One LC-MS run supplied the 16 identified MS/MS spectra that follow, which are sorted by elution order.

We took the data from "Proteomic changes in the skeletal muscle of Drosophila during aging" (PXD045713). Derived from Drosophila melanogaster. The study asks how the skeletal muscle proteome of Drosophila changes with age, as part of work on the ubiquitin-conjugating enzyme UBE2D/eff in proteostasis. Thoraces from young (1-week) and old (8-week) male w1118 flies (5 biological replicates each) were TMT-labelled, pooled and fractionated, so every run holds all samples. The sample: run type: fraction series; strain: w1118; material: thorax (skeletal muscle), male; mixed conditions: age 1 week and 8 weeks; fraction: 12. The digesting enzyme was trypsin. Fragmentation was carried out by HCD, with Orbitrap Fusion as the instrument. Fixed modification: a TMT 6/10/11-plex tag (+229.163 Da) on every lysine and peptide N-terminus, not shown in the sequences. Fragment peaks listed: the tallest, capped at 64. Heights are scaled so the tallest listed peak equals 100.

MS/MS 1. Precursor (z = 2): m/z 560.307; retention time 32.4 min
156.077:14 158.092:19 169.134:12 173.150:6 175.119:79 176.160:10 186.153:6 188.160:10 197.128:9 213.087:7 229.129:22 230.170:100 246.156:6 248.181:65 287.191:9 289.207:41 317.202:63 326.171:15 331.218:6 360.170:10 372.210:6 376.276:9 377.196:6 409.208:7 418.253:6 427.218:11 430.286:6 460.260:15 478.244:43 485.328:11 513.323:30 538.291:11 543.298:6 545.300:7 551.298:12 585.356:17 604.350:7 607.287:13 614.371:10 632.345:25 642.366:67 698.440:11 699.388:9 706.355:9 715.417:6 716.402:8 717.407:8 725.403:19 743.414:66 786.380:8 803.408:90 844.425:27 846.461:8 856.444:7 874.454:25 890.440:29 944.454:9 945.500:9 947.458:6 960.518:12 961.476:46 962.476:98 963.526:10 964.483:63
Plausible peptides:
- SPVETMAR - 99%
Interpreted peaks: 158.09 [y1-NH3+]; 169.13 [internal PV-CO]; 175.12 [y1+]; 197.13 [internal PV]; 229.13 [y2-NH3+]; 230.17 [tag ion]; 246.16 [y2+]; 289.21 [a1+]; 317.20 [b1+]; 326.17 [internal PVE]; 360.17 [y3-NH3+]; 377.20 [y3+]; 427.22 [internal PVET]; 478.24 [y4+]; 485.33 [a3+]; 513.32 [b3+]; 551.30 [p-H2O++]; 607.29 [y5+]; 614.37 [a4+]; 642.37 [b4+]; 706.36 [y6+]; 715.42 [a5+]; 725.40 [b5-H2O+]; 743.41 [b5+]; 786.38 [y7-NH3+]; 803.41 [y7+]; 846.46 [a6+]; 856.44 [b6-H2O+]; 874.45 [b6+]

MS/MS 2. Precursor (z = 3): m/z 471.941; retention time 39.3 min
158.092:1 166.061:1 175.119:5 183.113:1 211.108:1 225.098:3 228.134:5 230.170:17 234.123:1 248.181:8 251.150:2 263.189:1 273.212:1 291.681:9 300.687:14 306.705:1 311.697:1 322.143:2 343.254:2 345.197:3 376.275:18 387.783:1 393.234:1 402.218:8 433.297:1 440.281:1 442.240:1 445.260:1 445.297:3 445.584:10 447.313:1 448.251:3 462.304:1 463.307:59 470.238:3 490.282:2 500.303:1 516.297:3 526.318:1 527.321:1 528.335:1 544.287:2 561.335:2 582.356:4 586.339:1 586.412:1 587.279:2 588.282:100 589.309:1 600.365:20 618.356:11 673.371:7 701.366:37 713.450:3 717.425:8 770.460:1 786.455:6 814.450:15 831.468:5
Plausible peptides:
- GDADLLHSK - 99%
Interpreted peaks: 225.10 [internal HS]; 230.17 [tag ion]; 251.15 [internal LH]; 291.68 [y3-H2O++]; 300.69 [y3++]; 376.28 [y1+]; 402.22 [b2+]; 445.26 [a3+]; 445.30 [y2-H2O+]; 463.31 [y2+]; 582.36 [y3-H2O+]; 588.28 [b4+]; 600.37 [y3+]; 673.37 [a5+]; 701.37 [b5+]; 713.45 [y4+]; 786.46 [a6+]; 814.45 [b6+]

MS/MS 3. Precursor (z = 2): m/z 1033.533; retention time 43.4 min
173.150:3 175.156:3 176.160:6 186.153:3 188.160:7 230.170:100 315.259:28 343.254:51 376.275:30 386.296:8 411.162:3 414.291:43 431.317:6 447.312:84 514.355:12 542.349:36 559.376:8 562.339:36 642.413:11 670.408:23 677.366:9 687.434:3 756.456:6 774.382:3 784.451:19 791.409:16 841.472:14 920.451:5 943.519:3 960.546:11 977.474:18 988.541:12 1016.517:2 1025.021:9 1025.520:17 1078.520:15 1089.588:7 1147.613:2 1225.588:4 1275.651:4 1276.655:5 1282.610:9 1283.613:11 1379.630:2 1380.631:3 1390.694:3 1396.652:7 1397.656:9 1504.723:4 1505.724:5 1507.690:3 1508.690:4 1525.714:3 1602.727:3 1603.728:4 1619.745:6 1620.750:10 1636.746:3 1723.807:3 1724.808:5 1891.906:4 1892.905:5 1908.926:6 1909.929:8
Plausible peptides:
- LAQQNGFTGENDDAK - 99%
Interpreted peaks: 230.17 [tag ion]; 315.26 [a1+]; 343.25 [b1+]; 376.28 [y1+]; 386.30 [a2+]; 414.29 [b2+]; 447.31 [y2+]; 514.36 [a3+]; 542.35 [b3+]; 562.34 [y3+]; 642.41 [a4+]; 670.41 [b4+]; 677.37 [y4+]; 756.46 [a5+]; 774.38 [y5-NH3+]; 784.45 [b5+]; 791.41 [y5+]; 841.47 [b6+]; 920.45 [y6+]; 960.55 [a7+]; 977.47 [y7+]; 988.54 [b7+]; 1025.02 [p-NH3++]; 1025.52 [p-NH3++ 13C]; 1078.52 [y8+]; 1089.59 [b8+]; 1225.59 [y9+]; 1275.65 [b10+]; 1276.66 [b10+ 13C]; 1282.61 [y10+]; 1283.61 [y10+ 13C]; 1379.63 [y11-NH3+]; 1380.63 [y11-NH3+ 13C]; 1396.65 [y11+]; 1397.66 [y11+ 13C]; 1504.72 [b12+]; 1505.72 [b12+ 13C]; 1507.69 [y12-NH3+]; 1508.69 [y12-NH3+ 13C]; 1602.73 [b13-NH3+]; 1603.73 [b13-NH3+ 13C]; 1619.75 [b13+]; 1620.75 [b13+ 13C]; 1723.81 [y14+]; 1724.81 [y14+ 13C]

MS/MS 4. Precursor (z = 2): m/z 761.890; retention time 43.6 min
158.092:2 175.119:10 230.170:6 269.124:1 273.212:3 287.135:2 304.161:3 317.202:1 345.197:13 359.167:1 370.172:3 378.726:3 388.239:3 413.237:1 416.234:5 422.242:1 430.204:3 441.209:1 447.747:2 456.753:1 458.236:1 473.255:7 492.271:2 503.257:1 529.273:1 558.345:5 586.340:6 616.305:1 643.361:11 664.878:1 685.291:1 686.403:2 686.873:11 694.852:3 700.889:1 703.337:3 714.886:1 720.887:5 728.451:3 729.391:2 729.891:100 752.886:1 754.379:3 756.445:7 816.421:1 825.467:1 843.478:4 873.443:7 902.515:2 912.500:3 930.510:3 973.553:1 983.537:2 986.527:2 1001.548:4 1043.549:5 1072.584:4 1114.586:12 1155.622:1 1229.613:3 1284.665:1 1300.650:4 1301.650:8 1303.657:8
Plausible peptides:
- DAGLGLSSAAM(ox)ER - 99%
Interpreted peaks: 158.09 [y1-NH3+]; 175.12 [y1+]; 230.17 [tag ion]; 287.14 [y2-NH3+]; 304.16 [y2+]; 317.20 [a1+]; 345.20 [b1+]; 388.24 [a2+]; 416.23 [b2+]; 458.24 [y4-CH4SO+]; 473.26 [b3+]; 529.27 [y5-CH4SO+]; 558.35 [a4+]; 586.34 [b4+]; 616.31 [y6-CH4SO+]; 643.36 [b5+]; 703.34 [y7-CH4SO+]; 728.45 [a6+]; 729.89 [p-CH4SO++]; 752.89 [p-H2O++]; 756.45 [b6+]; 816.42 [y8-CH4SO+]; 825.47 [b7-H2O+]; 843.48 [b7+]; 873.44 [y9-CH4SO+]; 902.52 [a8+]; 912.50 [b8-H2O+]; 930.51 [b8+]; 973.55 [a9+]; 983.54 [b9-H2O+]; 986.53 [y10-CH4SO+]; 1001.55 [b9+]; 1043.55 [y11-CH4SO+]; 1072.58 [b10+]; 1114.59 [y12-CH4SO+]; 1155.62 [b11-CH4SO+]; 1284.67 [b12-CH4SO+]

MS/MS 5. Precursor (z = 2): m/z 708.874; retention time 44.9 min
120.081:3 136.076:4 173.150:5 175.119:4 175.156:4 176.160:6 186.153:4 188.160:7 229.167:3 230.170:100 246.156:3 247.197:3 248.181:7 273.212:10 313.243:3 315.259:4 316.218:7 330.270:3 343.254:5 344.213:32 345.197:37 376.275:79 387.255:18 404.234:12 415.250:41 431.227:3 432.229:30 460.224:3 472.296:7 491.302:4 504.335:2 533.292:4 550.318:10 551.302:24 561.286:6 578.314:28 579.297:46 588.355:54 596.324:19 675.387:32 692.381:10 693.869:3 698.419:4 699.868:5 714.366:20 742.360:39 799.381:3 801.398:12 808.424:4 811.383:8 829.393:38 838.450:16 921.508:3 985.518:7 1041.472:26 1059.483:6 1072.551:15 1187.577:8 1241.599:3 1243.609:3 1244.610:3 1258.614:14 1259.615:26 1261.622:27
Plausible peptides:
- DSFYSPDK - 99%
Interpreted peaks: 120.08 [imm(F)]; 136.08 [imm(Y)]; 230.17 [tag ion]; 345.20 [b1+]; 376.28 [y1+]; 404.23 [a2+]; 432.23 [b2+]; 491.30 [y2+]; 551.30 [a3+]; 561.29 [b3-H2O+]; 579.30 [b3+]; 588.36 [y3+]; 675.39 [y4+]; 699.87 [p-H2O++]; 714.37 [a4+]; 742.36 [b4+]; 801.40 [a5+]; 811.38 [b5-H2O+]; 829.39 [b5+]; 838.45 [y5+]; 985.52 [y6+]; 1041.47 [b7+]; 1072.55 [y7+]

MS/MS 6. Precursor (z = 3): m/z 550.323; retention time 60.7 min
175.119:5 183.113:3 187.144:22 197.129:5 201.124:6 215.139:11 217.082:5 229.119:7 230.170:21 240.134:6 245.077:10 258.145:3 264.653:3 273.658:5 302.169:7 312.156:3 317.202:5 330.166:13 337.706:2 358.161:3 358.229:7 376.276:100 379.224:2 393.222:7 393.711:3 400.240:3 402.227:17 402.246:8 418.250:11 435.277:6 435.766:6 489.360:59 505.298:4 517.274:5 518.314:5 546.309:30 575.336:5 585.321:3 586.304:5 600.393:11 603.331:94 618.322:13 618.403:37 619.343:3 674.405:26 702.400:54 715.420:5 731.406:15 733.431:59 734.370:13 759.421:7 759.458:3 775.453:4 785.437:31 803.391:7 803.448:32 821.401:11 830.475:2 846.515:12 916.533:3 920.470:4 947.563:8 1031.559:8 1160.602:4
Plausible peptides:
- STQGVTLDEIK - 99%
Interpreted peaks: 183.11 [internal VT-H2O]; 187.14 [internal TL-CO]; 197.13 [internal TL-H2O]; 201.12 [internal VT]; 215.14 [internal TL]; 217.08 [internal DE-CO]; 229.12 [internal LD]; 230.17 [tag ion]; 240.13 [internal GVT-H2O]; 245.08 [internal DE]; 258.15 [internal GVT]; 312.16 [internal TLD-H2O]; 317.20 [b1+]; 330.17 [internal TLD]; 358.16 [internal LDE]; 376.28 [y1+]; 400.24 [b2-H2O+]; 418.25 [b2+]; 489.36 [y2+]; 518.31 [a3+]; 546.31 [b3+]; 575.34 [a4+]; 585.32 [b4-H2O+]; 586.30 [b4-NH3+]; 600.39 [y3-H2O+]; 603.33 [b4+]; 618.40 [y3+]; 674.41 [a5+]; 702.40 [b5+]; 715.42 [y4-H2O+]; 733.43 [y4+]; 775.45 [a6+]; 785.44 [b6-H2O+]; 803.45 [b6+]; 846.52 [y5+]; 916.53 [b7+]; 947.56 [y6+]; 1031.56 [b8+]; 1160.60 [b9+]
Likely also present: QFNDSVLTDVQR/3 at m/z 550.96, with 175.12 [y1+]; 402.25 [y3+]; 505.30 [b2+]; 517.27 [y4+]; 618.32 [y5+]; 619.34 [b3+]; 731.41 [y6+]; 734.37 [b4+]; 821.40 [b5+]; 830.48 [y7+]; 920.47 [b6+]

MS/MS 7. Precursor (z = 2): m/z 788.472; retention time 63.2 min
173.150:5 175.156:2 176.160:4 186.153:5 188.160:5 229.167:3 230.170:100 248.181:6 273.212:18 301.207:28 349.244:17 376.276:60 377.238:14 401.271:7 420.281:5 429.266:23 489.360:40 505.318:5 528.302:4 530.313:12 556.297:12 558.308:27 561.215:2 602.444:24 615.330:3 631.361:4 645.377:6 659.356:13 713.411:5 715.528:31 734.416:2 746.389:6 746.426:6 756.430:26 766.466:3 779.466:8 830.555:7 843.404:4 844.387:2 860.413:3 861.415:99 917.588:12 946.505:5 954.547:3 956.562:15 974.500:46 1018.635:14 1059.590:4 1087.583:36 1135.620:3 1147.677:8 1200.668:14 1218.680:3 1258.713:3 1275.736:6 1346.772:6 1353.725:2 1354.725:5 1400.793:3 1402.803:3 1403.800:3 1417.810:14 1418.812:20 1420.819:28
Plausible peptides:
- AQETSDIILK - 99%
Interpreted peaks: 230.17 [tag ion]; 273.21 [a1+]; 301.21 [b1+]; 376.28 [y1+]; 401.27 [a2+]; 429.27 [b2+]; 489.36 [y2+]; 530.31 [a3+]; 558.31 [b3+]; 602.44 [y3+]; 631.36 [a4+]; 659.36 [b4+]; 715.53 [y4+]; 746.39 [b5+]; 779.47 [p-H2O++]; 830.56 [y5+]; 843.40 [b6-H2O+]; 844.39 [b6-NH3+]; 861.42 [b6+]; 917.59 [y6+]; 946.51 [a7+]; 974.50 [b7+]; 1018.64 [y7+]; 1059.59 [a8+]; 1087.58 [b8+]; 1147.68 [y8+]; 1200.67 [b9+]; 1258.71 [y9-NH3+]; 1275.74 [y9+]

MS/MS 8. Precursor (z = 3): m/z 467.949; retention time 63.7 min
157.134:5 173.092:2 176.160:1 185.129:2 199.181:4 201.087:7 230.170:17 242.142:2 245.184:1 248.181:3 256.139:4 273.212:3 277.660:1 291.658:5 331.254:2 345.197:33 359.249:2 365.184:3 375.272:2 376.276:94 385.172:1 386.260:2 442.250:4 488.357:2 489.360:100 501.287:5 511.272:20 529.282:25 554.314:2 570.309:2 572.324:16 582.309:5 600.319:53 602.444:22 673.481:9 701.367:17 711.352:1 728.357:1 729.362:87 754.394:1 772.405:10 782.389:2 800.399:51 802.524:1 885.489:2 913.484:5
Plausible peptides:
- DPSAEALLK - 99%
Interpreted peaks: 157.13 [internal AL-CO]; 173.09 [internal AE-CO]; 185.13 [internal AL]; 201.09 [internal AE]; 230.17 [tag ion]; 245.18 [y2++]; 345.20 [b1+]; 359.25 [y1-NH3+]; 376.28 [y1+]; 385.17 [internal PSAE]; 442.25 [b2+]; 489.36 [y2+]; 501.29 [a3+]; 511.27 [b3-H2O+]; 529.28 [b3+]; 572.32 [a4+]; 582.31 [b4-H2O+]; 600.32 [b4+]; 602.44 [y3+]; 673.48 [y4+]; 701.37 [a5+]; 711.35 [b5-H2O+]; 729.36 [b5+]; 772.41 [a6+]; 782.39 [b6-H2O+]; 800.40 [b6+]; 802.52 [y5+]; 885.49 [a7+]; 913.48 [b7+]

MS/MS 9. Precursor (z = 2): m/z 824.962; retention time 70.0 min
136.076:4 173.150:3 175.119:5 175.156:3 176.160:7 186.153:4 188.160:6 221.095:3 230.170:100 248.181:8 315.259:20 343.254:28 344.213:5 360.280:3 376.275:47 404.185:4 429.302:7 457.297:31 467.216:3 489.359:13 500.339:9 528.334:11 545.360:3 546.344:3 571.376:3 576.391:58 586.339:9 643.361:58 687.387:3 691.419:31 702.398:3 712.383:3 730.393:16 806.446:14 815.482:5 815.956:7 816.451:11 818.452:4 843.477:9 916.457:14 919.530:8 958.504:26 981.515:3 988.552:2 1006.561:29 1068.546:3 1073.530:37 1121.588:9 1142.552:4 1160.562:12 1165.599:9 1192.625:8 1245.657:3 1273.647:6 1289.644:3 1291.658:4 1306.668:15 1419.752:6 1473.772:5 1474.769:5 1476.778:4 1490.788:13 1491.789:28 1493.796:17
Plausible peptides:
- LNADSLDDSLK - 99%
Interpreted peaks: 230.17 [tag ion]; 315.26 [a1+]; 343.25 [b1+]; 376.28 [y1+]; 429.30 [a2+]; 457.30 [b2+]; 489.36 [y2+]; 500.34 [a3+]; 528.33 [b3+]; 576.39 [y3+]; 643.36 [b4+]; 691.42 [y4+]; 702.40 [a5+]; 712.38 [b5-H2O+]; 730.39 [b5+]; 806.45 [y5+]; 815.48 [a6+]; 815.96 [p-H2O++]; 816.45 [p-NH3++]; 843.48 [b6+]; 919.53 [y6+]; 958.50 [b7+]; 988.55 [y7-H2O+]; 1006.56 [y7+]; 1073.53 [b8+]; 1121.59 [y8+]; 1142.55 [b9-H2O+]; 1160.56 [b9+]; 1192.63 [y9+]; 1245.66 [a10+]; 1273.65 [b10+]; 1289.64 [y10-NH3+]; 1306.67 [y10+]

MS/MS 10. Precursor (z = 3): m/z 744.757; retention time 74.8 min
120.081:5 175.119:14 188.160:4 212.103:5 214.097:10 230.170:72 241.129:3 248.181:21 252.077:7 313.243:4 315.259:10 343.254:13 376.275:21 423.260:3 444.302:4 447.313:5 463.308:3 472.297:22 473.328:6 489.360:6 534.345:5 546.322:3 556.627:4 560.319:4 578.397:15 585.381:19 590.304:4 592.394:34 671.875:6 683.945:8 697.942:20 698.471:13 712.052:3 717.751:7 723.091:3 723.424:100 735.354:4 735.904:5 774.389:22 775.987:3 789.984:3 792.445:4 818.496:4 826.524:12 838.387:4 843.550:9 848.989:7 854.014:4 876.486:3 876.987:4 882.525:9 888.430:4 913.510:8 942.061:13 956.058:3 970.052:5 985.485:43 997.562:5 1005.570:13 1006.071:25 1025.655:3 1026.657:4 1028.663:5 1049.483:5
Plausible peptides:
- IELIQKPNPSGAGFM(ox)R - 99%
Interpreted peaks: 120.08 [imm(F)]; 175.12 [y1+]; 230.17 [tag ion]; 315.26 [a1+]; 343.25 [b1+]; 444.30 [a2+]; 472.30 [b2+]; 585.38 [b3+]; 590.30 [y6-CH4SO+]; 592.39 [b6++]; 697.94 [b8++]; 698.47 [b4+]; 723.42 [p-CH4SO+++]; 774.39 [y8-CH4SO+]; 789.98 [b10++]; 818.50 [b11++]; 826.52 [b5+]; 838.39 [y8+]; 854.01 [b12++]; 882.53 [b13++]; 888.43 [y9-CH4SO+]; 956.06 [b14++]; 985.49 [y10-CH4SO+]; 1049.48 [y10+]

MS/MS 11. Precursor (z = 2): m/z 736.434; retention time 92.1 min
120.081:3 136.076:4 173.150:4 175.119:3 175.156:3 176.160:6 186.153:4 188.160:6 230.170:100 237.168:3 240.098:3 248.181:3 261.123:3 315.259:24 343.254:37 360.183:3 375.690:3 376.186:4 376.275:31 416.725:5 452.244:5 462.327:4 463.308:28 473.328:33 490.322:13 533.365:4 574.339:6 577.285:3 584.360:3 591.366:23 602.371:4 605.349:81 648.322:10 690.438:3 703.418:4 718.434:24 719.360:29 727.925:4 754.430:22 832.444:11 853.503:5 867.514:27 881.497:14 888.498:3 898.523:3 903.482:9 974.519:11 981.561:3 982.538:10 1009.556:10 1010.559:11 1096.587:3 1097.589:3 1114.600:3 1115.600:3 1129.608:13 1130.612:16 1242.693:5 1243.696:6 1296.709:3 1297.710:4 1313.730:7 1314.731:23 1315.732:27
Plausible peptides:
- LFDLYQSK - 99%
Interpreted peaks: 120.08 [imm(F)]; 136.08 [imm(Y)]; 230.17 [tag ion]; 315.26 [a1+]; 343.25 [b1+]; 376.19 [internal FDL]; 376.28 [y1+]; 462.33 [a2+]; 463.31 [y2+]; 490.32 [b2+]; 574.34 [y3-NH3+]; 591.37 [y3+]; 605.35 [b3+]; 690.44 [a4+]; 718.43 [b4+]; 727.93 [p-NH3++]; 754.43 [y4+]; 853.50 [a5+]; 867.51 [y5+]; 881.50 [b5+]; 981.56 [a6+]; 982.54 [y6+]; 1009.56 [b6+]; 1010.56 [b6+ 13C]; 1096.59 [b7+]; 1097.59 [b7+ 13C]; 1129.61 [y7+]; 1130.61 [y7+ 13C]

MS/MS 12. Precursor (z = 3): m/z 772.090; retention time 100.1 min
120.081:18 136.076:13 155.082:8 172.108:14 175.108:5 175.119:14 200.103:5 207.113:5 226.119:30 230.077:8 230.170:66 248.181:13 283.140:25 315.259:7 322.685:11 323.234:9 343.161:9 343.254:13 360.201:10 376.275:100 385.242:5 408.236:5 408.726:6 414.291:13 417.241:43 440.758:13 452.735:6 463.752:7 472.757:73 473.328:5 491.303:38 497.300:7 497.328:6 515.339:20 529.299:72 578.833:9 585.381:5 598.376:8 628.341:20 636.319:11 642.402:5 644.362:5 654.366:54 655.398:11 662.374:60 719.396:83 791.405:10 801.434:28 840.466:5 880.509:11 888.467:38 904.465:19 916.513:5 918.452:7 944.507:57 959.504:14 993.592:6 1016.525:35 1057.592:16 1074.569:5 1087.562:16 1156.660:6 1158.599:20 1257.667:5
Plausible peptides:
- LATM(ox)GPQLVAAGASFYDK - 99%
Interpreted peaks: 120.08 [imm(F)]; 136.08 [imm(Y)]; 155.08 [internal GP]; 200.10 [internal AAG]; 226.12 [internal PQ]; 230.17 [tag ion]; 283.14 [internal GPQ]; 315.26 [a1+]; 343.25 [b1+]; 376.28 [y1+]; 414.29 [b2+]; 491.30 [y2+]; 497.33 [b3-H2O+]; 515.34 [b3+]; 598.38 [b4-CH4SO+]; 644.36 [b4-H2O+]; 654.37 [y3+]; 655.40 [b5-CH4SO+]; 662.37 [b4+]; 719.40 [b5+]; 801.43 [y4+]; 880.51 [b7-CH4SO+]; 888.47 [y5+]; 916.51 [a7+]; 944.51 [b7+]; 959.50 [y6+]; 993.59 [b8-CH4SO+]; 1016.53 [y7+]; 1057.59 [b8+]; 1087.56 [y8+]; 1156.66 [b9+]; 1158.60 [y9+]; 1257.67 [y10+]

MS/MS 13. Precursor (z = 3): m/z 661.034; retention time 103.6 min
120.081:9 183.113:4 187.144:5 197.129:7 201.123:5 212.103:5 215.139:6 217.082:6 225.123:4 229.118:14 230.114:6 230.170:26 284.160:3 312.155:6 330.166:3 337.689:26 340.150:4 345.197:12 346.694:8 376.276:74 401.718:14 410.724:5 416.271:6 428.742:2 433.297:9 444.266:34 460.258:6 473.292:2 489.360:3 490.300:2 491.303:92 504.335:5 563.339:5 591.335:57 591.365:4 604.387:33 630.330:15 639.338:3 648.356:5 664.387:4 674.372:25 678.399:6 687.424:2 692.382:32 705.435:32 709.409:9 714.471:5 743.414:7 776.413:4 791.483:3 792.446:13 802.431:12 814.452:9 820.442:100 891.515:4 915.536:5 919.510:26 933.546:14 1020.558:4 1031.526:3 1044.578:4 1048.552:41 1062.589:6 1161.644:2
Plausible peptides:
- DVFTQVEIDTLDK - 99%
Interpreted peaks: 120.08 [imm(F)]; 187.14 [internal TL-CO]; 197.13 [internal TL-H2O]; 201.12 [internal VE-CO]; 212.10 [internal TQ-H2O]; 215.14 [internal TL]; 217.08 [internal DT]; 229.12 [internal VE]; 230.11 [internal TQ]; 230.17 [tag ion]; 312.16 [internal IDT-H2O]; 330.17 [internal IDT]; 345.20 [b1+]; 376.28 [y1+]; 416.27 [a2+]; 444.27 [b2+]; 473.29 [y2-H2O+]; 491.30 [y2+]; 563.34 [a3+]; 591.34 [b3+]; 604.39 [y3+]; 664.39 [a4+]; 674.37 [b4-H2O+]; 687.42 [y4-H2O+]; 692.38 [b4+]; 705.44 [y4+]; 792.45 [a5+]; 802.43 [b5-H2O+]; 820.44 [b5+]; 891.52 [a6+]; 915.54 [y6-H2O+]; 919.51 [b6+]; 933.55 [y6+]; 1020.56 [a7+]; 1031.53 [b7-NH3+]; 1044.58 [y7-H2O+]; 1048.55 [b7+]; 1062.59 [y7+]; 1161.64 [b8+]

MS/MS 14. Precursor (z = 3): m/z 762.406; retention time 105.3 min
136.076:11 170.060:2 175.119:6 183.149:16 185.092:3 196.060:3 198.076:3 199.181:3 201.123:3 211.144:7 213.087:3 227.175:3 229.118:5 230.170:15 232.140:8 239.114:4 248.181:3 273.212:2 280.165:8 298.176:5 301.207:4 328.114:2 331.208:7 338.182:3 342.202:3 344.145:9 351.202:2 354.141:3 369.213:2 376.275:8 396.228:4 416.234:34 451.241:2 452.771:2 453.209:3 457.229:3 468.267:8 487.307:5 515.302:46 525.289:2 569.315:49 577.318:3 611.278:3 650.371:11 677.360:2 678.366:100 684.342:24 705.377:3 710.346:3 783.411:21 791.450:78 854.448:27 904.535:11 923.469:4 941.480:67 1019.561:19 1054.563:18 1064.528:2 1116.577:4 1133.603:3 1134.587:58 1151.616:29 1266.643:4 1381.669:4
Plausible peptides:
- ADVYLLDDPLSAVDTHVGR - 99%
Interpreted peaks: 136.08 [imm(Y)]; 175.12 [y1+]; 183.15 [internal PL-CO]; 185.09 [internal DP-CO]; 199.18 [internal LL-CO]; 201.12 [internal LS]; 211.14 [internal PL]; 213.09 [internal DP]; 227.18 [internal LL]; 229.12 [internal LD]; 230.17 [tag ion]; 232.14 [y2+]; 239.11 [internal TH]; 273.21 [a1+]; 280.17 [internal PLS-H2O]; 298.18 [internal PLS]; 301.21 [b1+]; 328.11 [internal DDP]; 331.21 [y3+]; 338.18 [internal THV]; 342.20 [internal LLD]; 344.15 [internal LDD]; 354.14 [internal DTH]; 369.21 [internal PLSA]; 416.23 [b2+]; 451.24 [y4-NH3+]; 453.21 [internal VDTH]; 457.23 [internal LLDD]; 468.27 [y4+]; 487.31 [a3+]; 515.30 [b3+]; 569.32 [y5+]; 650.37 [a4+]; 678.37 [b4+]; 684.34 [y6+]; 783.41 [y7+]; 791.45 [b5+]; 854.45 [y8+]; 904.54 [b6+]; 923.47 [y9-H2O+]; 941.48 [y9+]; 1019.56 [b7+]; 1054.56 [y10+]; 1116.58 [b8-H2O+]; 1133.60 [y11-H2O+]; 1134.59 [b8+]; 1151.62 [y11+]; 1266.64 [y12+]; 1381.67 [y13+]

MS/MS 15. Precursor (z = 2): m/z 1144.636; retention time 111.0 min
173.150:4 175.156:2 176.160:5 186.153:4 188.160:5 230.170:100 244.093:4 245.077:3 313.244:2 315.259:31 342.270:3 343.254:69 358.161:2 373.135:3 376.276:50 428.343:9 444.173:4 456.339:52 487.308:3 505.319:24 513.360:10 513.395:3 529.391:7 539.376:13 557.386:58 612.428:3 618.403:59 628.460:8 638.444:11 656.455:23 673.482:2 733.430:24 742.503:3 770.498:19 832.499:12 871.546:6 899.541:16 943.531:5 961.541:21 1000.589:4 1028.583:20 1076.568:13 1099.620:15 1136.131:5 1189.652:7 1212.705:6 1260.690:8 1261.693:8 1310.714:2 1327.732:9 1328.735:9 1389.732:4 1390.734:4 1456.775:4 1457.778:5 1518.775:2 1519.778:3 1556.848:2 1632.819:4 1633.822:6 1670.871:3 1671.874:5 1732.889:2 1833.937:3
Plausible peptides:
- LLTVNEEALDEVDLEK - 99%
Interpreted peaks: 230.17 [tag ion]; 244.09 [internal NE]; 245.08 [internal DE]; 315.26 [a1+]; 343.25 [b1+]; 358.16 [internal LDE]; 373.14 [internal NEE]; 376.28 [y1+]; 428.34 [a2+]; 444.17 [internal NEEA]; 456.34 [b2+]; 487.31 [y2-H2O+]; 505.32 [y2+]; 529.39 [a3+]; 539.38 [b3-H2O+]; 557.39 [b3+]; 618.40 [y3+]; 628.46 [a4+]; 638.44 [b4-H2O+]; 656.46 [b4+]; 733.43 [y4+]; 742.50 [a5+]; 770.50 [b5+]; 832.50 [y5+]; 871.55 [a6+]; 899.54 [b6+]; 943.53 [y6-H2O+]; 961.54 [y6+]; 1000.59 [a7+]; 1028.58 [b7+]; 1076.57 [y7+]; 1099.62 [b8+]; 1136.13 [p-NH3++]; 1189.65 [y8+]; 1212.71 [b9+]; 1260.69 [y9+]; 1261.69 [y9+ 13C]; 1310.71 [b10-NH3+]; 1327.73 [b10+]; 1328.74 [b10+ 13C]; 1389.73 [y10+]; 1390.73 [y10+ 13C]; 1456.78 [b11+]; 1457.78 [b11+ 13C]; 1518.78 [y11+]; 1519.78 [y11+ 13C]; 1632.82 [y12+]; 1633.82 [y12+ 13C]; 1670.87 [b13+]; 1671.87 [b13+ 13C]

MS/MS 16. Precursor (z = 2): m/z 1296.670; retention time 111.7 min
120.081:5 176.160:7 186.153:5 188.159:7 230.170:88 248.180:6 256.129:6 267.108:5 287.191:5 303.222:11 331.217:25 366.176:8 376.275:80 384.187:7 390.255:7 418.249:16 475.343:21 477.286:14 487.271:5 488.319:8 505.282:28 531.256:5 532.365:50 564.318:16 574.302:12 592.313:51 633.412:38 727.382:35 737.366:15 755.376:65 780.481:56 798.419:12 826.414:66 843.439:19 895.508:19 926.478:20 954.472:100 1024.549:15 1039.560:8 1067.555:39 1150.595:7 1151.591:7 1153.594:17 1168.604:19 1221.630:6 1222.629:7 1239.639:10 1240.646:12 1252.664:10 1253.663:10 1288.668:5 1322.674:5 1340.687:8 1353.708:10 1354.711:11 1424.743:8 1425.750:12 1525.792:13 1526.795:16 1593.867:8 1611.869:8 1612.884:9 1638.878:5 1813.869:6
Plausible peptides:
- TSSSYAQITATVEEDFTGVK - 99%
Interpreted peaks: 120.08 [imm(F)]; 230.17 [tag ion]; 303.22 [a1+]; 331.22 [b1+]; 376.28 [y1+]; 390.26 [a2+]; 418.25 [b2+]; 475.34 [y2+]; 477.29 [a3+]; 487.27 [b3-H2O+]; 505.28 [b3+]; 532.37 [y3+]; 564.32 [a4+]; 574.30 [b4-H2O+]; 592.31 [b4+]; 633.41 [y4+]; 727.38 [a5+]; 737.37 [b5-H2O+]; 755.38 [b5+]; 780.48 [y5+]; 798.42 [a6+]; 826.41 [b6+]; 895.51 [y6+]; 926.48 [a7+]; 954.47 [b7+]; 1024.55 [y7+]; 1039.56 [a8+]; 1067.56 [b8+]; 1150.60 [b9-H2O+]; 1151.59 [b9-H2O+ 13C]; 1153.59 [y8+]; 1168.60 [b9+]; 1221.63 [b10-H2O+]; 1222.63 [b10-H2O+ 13C]; 1239.64 [b10+]; 1240.65 [b10+ 13C]; 1252.66 [y9+]; 1253.66 [y9+ 13C]; 1322.67 [b11-H2O+]; 1340.69 [b11+]; 1353.71 [y10+]; 1354.71 [y10+ 13C]; 1424.74 [y11+]; 1425.75 [y11+ 13C]; 1525.79 [y12+]; 1526.80 [y12+ 13C]; 1638.88 [y13+]